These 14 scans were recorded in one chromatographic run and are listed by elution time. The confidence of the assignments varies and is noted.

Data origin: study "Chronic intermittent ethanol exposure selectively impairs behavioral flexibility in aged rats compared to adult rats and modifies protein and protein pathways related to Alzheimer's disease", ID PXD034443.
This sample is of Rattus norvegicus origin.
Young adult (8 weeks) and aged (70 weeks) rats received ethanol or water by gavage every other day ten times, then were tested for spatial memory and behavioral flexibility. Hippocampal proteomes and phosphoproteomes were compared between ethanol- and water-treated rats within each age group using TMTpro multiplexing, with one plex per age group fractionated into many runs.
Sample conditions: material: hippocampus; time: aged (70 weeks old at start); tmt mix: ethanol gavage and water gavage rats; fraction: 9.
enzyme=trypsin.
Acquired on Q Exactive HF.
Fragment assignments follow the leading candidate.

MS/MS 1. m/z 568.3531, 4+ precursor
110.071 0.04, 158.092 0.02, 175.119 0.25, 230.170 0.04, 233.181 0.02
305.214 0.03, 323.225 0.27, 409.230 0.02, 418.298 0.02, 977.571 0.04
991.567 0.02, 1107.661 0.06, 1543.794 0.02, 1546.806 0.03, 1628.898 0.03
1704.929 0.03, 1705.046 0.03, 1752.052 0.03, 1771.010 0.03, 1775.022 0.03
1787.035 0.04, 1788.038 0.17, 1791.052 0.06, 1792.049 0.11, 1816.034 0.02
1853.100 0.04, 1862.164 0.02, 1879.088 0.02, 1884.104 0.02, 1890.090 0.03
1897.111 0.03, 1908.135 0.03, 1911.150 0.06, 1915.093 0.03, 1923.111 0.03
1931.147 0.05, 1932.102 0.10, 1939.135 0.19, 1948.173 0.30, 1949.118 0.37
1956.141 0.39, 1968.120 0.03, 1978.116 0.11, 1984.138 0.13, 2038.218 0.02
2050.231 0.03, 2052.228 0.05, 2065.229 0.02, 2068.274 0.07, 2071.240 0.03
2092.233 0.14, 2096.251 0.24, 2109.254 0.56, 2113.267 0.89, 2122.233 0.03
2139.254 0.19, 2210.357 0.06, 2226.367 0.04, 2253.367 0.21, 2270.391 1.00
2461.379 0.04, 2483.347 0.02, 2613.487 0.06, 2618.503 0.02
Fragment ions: none
Best candidate: no confident match

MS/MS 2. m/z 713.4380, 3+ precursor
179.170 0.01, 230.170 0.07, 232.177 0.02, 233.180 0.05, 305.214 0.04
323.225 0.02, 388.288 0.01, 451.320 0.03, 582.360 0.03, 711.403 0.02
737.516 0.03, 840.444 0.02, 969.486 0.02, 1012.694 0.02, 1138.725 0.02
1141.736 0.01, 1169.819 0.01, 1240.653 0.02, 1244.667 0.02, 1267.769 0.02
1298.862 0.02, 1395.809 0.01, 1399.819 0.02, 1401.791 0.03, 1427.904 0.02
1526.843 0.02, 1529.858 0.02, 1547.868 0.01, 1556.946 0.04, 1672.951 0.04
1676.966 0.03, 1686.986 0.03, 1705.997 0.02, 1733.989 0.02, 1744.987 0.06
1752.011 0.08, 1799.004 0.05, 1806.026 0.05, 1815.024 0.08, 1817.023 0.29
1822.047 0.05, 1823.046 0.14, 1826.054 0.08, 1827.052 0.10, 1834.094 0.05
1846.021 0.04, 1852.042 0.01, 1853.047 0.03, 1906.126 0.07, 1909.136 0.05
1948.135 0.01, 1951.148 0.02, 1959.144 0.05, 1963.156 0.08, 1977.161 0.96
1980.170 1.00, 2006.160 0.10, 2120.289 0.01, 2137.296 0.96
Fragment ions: 305.214 -> whole tag, 451.320 -> y1, 582.360 -> y2, 711.403 -> y3, 737.516 -> b1, 840.444 -> y4, 969.486 -> y5, 1169.819 -> b2, 1298.862 -> b3, 1401.791 -> y6, 1427.904 -> b4, 1556.946 -> b5
Best candidate: (tmtpro)-K(tmtpro)K(tmtpro)EEEMK(tmtpro) - very likely
Explained intensity: 6%
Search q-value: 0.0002

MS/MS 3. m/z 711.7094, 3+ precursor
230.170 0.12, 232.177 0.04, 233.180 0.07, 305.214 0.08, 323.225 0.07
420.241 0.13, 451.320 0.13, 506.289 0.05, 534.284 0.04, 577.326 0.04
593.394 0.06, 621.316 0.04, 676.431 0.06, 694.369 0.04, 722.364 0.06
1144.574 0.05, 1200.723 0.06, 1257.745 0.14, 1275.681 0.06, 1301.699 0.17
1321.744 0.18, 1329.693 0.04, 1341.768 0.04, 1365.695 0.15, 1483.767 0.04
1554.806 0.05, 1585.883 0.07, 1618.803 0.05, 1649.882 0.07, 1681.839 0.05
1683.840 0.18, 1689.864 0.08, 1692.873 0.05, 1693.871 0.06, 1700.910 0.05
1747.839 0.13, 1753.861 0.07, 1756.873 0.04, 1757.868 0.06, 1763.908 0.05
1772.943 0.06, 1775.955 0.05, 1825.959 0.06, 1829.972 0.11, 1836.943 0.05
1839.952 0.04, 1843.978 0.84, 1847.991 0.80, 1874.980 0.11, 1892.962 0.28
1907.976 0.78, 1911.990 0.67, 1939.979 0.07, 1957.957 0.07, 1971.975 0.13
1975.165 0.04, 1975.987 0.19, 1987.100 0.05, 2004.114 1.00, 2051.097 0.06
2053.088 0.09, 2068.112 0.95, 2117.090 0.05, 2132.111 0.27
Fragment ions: none
Best candidate: no confident match

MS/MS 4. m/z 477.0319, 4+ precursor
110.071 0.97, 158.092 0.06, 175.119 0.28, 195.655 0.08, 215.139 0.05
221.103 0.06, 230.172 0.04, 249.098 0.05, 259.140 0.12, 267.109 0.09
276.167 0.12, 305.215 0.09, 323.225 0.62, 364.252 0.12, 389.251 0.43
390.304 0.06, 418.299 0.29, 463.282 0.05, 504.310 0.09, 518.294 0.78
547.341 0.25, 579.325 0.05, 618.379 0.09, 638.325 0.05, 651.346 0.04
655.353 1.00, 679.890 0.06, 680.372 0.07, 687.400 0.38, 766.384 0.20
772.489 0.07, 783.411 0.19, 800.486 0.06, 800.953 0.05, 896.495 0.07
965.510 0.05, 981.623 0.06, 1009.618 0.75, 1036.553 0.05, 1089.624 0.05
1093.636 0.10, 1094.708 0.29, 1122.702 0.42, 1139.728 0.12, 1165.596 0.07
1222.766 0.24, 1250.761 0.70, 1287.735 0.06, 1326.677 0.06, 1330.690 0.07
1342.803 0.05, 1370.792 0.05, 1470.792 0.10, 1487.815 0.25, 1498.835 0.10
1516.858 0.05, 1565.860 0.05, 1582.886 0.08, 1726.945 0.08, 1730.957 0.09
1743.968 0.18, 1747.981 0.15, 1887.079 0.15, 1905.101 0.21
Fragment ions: none
Best candidate: unknown

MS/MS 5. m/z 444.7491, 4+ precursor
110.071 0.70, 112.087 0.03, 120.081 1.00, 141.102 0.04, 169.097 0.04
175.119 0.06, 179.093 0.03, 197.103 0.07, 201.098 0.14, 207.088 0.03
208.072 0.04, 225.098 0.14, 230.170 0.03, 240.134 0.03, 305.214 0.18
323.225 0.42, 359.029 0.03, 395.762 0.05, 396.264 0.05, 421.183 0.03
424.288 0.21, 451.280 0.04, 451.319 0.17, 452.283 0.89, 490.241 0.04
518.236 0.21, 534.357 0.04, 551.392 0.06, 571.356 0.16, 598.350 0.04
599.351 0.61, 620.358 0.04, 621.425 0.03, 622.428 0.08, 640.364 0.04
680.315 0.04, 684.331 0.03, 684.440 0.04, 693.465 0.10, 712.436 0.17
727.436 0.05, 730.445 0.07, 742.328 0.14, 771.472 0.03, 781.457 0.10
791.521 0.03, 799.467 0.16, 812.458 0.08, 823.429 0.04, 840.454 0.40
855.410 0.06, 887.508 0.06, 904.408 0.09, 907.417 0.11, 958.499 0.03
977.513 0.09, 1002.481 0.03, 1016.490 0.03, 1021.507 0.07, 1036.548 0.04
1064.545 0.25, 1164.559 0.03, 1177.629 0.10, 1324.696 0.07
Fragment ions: none
Best candidate: no confident match

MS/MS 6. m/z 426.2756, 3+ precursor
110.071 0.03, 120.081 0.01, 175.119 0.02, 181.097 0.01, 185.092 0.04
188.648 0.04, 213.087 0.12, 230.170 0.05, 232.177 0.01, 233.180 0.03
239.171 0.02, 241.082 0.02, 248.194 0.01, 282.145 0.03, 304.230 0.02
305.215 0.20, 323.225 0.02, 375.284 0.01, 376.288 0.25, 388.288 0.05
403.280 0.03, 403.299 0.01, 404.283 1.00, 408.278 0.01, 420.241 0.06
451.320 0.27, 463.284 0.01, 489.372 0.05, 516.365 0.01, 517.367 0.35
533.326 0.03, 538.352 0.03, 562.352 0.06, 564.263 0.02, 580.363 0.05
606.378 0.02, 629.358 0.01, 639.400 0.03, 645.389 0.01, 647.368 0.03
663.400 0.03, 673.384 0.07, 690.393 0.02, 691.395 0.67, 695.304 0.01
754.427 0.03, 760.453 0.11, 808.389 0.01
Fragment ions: none
Best candidate: not identified

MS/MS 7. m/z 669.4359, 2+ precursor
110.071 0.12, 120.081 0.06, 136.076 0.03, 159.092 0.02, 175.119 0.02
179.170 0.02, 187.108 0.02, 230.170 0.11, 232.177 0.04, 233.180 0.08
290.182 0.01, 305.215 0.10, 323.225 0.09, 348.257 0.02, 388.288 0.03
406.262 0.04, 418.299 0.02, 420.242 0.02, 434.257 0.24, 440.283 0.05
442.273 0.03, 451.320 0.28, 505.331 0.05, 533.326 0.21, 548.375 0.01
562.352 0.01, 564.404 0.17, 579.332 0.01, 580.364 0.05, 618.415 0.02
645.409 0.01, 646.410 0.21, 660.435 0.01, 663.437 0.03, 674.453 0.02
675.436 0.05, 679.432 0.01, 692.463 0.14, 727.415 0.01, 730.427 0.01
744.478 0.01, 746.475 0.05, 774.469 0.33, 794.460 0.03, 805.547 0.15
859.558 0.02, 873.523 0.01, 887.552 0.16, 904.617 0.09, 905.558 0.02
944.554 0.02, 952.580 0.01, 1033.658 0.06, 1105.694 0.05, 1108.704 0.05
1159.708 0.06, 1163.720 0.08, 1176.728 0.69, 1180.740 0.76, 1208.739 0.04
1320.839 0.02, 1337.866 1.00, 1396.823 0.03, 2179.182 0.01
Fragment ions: 305.215 -> whole tag, 406.262 -> a1, 434.257 -> b1, 451.320 -> y1, 505.331 -> a2, 533.326 -> b2, 564.404 -> y2, 618.415 -> a3, 646.410 -> b3, 660.435 -> precursor-H2O^2+, 674.453 -> y4-H2O, 675.436 -> y4-NH3, 692.463 -> y4, 746.475 -> a5, 774.469 -> b5, 805.547 -> y5, 859.558 -> a6, 887.552 -> b6, 904.617 -> y6, 1337.866 -> precursor
Best candidate: (tmtpro)-EVIGAIK(tmtpro) - long shot; (tmtpro)-EVLGALK(tmtpro) - long shot
The sequence fits with Ile and with Leu.

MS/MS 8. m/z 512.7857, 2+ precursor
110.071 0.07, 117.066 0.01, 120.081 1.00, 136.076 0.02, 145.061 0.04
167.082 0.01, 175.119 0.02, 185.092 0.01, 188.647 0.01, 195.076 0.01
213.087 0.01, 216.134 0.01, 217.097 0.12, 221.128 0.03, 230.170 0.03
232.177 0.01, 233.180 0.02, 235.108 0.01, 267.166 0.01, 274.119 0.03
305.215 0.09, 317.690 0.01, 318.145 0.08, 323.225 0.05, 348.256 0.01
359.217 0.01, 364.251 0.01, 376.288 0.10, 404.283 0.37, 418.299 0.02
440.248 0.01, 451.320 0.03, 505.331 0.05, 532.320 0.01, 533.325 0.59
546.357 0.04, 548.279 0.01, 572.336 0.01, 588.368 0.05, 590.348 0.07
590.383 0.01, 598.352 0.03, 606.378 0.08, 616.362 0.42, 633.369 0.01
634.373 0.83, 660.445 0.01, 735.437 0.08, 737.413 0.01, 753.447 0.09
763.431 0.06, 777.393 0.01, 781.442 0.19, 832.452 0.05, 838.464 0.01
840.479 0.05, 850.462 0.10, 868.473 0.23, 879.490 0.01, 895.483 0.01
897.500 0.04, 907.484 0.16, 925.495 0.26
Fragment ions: none
Best candidate: none found

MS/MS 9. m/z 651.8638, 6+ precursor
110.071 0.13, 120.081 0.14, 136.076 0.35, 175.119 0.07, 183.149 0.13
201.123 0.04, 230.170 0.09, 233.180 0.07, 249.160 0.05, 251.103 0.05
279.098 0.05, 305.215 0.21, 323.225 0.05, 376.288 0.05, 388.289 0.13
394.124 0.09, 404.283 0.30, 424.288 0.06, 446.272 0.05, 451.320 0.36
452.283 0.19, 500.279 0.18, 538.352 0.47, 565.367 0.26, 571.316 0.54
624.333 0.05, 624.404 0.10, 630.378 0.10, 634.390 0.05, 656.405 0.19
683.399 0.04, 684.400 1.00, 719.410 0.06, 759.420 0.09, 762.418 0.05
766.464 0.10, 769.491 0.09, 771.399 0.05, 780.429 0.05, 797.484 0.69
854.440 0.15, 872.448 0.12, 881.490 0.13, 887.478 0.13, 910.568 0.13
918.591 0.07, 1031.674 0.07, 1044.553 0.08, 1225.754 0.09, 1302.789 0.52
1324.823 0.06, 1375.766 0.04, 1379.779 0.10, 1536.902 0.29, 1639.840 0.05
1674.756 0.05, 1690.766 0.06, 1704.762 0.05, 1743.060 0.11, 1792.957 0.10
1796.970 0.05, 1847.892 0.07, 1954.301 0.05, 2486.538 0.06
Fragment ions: none
Best candidate: not identified

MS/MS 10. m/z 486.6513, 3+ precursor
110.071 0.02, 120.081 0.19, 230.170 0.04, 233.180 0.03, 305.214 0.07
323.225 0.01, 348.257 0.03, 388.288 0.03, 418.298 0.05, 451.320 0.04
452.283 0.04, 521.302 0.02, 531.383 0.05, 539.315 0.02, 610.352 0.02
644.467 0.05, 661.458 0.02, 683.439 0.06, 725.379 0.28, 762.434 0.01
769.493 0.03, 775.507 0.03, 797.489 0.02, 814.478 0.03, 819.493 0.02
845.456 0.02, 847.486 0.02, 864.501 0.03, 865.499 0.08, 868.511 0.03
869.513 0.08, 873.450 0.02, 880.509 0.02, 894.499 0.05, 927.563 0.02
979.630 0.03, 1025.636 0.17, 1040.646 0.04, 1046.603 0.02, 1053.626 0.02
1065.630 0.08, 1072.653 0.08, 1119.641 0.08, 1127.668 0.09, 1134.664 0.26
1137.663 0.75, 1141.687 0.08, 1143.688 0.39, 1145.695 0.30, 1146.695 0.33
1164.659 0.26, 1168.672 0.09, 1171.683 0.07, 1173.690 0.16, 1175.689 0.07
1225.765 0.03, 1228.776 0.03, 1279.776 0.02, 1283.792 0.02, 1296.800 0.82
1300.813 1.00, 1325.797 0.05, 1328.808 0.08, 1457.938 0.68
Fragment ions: none
Best candidate: unidentified

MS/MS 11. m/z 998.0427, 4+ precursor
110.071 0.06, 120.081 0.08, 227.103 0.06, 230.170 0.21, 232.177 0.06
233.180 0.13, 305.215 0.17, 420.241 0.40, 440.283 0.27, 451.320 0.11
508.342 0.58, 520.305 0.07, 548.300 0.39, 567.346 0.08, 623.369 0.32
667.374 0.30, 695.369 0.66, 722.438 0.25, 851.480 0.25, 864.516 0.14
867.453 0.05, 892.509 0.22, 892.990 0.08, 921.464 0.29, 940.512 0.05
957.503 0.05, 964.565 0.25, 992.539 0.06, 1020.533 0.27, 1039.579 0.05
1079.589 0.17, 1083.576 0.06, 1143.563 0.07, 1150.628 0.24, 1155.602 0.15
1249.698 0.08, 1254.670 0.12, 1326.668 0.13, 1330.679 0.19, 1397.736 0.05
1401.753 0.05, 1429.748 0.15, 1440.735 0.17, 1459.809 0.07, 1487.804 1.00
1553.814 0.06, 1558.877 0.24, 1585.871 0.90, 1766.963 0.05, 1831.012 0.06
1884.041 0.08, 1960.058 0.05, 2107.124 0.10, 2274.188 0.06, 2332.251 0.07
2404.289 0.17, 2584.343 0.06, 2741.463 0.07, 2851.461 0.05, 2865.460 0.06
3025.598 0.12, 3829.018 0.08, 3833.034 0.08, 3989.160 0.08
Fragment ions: none
Best candidate: unknown

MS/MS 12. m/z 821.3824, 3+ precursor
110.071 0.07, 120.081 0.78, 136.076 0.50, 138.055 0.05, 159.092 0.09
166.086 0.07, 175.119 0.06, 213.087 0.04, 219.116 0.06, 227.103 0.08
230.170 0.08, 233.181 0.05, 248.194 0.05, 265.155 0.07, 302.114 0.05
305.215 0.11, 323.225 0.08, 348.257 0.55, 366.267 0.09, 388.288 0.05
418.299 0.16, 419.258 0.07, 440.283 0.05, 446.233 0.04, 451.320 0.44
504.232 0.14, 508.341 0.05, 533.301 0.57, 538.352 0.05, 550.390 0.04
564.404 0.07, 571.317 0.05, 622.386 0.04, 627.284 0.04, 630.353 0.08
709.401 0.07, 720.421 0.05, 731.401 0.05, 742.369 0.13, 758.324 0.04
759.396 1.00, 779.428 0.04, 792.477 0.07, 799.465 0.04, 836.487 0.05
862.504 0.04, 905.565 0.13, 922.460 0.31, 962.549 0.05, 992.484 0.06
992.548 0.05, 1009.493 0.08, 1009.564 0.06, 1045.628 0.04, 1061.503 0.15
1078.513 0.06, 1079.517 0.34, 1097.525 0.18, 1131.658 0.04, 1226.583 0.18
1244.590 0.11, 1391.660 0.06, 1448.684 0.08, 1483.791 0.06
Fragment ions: none
Best candidate: unidentified

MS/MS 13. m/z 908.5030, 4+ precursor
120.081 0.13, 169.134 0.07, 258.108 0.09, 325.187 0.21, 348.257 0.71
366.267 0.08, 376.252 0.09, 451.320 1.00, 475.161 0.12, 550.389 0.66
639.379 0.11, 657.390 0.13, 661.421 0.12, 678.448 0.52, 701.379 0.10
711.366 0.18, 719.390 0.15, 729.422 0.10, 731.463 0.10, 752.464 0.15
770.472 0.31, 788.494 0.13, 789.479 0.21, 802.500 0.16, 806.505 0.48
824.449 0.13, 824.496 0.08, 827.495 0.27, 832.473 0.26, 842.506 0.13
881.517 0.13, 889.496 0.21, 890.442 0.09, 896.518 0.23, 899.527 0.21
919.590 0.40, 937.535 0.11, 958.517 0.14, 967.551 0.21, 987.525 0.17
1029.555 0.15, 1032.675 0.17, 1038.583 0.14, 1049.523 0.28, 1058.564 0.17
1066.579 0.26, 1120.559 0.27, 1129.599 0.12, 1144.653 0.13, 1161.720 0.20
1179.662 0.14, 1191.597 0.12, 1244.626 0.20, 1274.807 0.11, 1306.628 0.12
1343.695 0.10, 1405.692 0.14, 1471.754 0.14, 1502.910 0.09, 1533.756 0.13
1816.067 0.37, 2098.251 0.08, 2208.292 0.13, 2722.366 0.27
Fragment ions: none
Best candidate: no confident match

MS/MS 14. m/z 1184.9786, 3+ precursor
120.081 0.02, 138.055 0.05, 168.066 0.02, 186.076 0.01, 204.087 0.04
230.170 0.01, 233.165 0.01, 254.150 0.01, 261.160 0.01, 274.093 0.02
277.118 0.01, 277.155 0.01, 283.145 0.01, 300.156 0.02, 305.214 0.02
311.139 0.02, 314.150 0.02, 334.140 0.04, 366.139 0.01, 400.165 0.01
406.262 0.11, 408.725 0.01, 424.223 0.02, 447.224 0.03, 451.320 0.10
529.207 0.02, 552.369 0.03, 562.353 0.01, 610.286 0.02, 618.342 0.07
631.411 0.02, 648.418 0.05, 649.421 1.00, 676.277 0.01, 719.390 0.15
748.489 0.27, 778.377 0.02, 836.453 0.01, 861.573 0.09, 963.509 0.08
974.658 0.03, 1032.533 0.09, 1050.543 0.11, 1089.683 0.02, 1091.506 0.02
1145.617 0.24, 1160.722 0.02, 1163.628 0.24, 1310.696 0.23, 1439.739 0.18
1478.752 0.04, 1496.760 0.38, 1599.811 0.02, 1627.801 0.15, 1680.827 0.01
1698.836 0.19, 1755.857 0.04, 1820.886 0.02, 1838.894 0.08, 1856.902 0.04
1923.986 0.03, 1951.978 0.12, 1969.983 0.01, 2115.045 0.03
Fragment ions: 120.081 -> F immonium, 233.165 -> int LF-CO, 261.160 -> int LF, 277.118 -> int FE, 277.155 -> int IY, 283.145 -> int YF-CO, 300.156 -> int LAD, 305.214 -> whole tag, 311.139 -> int YF, 334.140 -> int FEG, 406.262 -> b1, 424.223 -> int IYF, 447.224 -> int LFEG, 451.320 -> y1, 552.369 -> y2, 618.342 -> b3, 631.411 -> y3-H2O, 649.421 -> y3, 719.390 -> b4, 748.489 -> y4, 861.573 -> y5, 963.509 -> b6, 974.658 -> y6, 1032.533 -> b7-H2O, 1050.543 -> b7, 1089.683 -> y7, 1145.617 -> b8-H2O, 1160.722 -> y8, 1163.628 -> b8, 1310.696 -> b9, 1439.739 -> b10, 1478.752 -> b11-H2O, 1496.760 -> b11, 1599.811 -> a12, 1627.801 -> b12, 1680.827 -> b13-H2O, 1698.836 -> b13, 1755.857 -> b14, 1838.894 -> b15-H2O, 1856.902 -> b15, 1951.978 -> b16-H2O, 1969.983 -> b16, 2115.045 -> b17-H2O
Best candidate: (tmtpro)-TPDTPFSLFEGMAGTIYFLADLLVPTK(tmtpro) - near certain
Explained intensity: 91%
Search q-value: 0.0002